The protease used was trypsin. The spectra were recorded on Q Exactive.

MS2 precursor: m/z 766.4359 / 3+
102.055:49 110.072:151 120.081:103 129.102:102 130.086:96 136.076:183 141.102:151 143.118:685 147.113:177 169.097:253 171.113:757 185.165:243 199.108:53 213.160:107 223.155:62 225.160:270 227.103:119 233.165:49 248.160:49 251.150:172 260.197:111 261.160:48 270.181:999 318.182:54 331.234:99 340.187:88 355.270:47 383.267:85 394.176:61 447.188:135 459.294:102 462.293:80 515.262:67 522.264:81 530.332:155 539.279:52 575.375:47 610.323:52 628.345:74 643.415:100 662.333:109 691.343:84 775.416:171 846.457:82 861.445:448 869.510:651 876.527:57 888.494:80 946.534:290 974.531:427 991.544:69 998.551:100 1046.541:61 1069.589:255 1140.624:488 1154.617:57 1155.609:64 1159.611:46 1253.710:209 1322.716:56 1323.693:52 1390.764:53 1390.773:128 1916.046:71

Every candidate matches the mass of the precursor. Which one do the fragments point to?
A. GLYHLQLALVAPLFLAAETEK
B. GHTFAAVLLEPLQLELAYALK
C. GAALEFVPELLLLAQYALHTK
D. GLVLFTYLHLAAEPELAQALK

D
Matched b and y ions by option: 2 for A, 3 for B, 4 for C and 15 for D.

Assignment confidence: 99%
Fragment matches: imm(E) 102.055, imm(H) 110.072, imm(F) 120.081, y(1)-H2O 129.102, y(1)-NH3 130.086, imm(Y) 136.076, a(2) 143.118, y(1) 147.113, b(2) 171.113, internal LV-CO 185.165, internal EP-CO 199.108, internal LV 213.160, internal LH-CO 223.155, internal EP 227.103, internal LF-CO 233.165, internal LH 251.150, y(2) 260.197, internal LF 261.160, b(3) 270.181, y(3) 331.234, internal PEL 340.187, a(4) 355.270, b(4) 383.267, y(4) 459.294, internal TYLH 515.262, b(5) 530.332, internal PELAQ 539.279, internal PELAQA 610.323, y(6) 643.415, y(8) 869.510, y(9) 998.551, y(10) 1069.589, y(11) 1140.624, y(12) 1253.710, y(13) 1390.773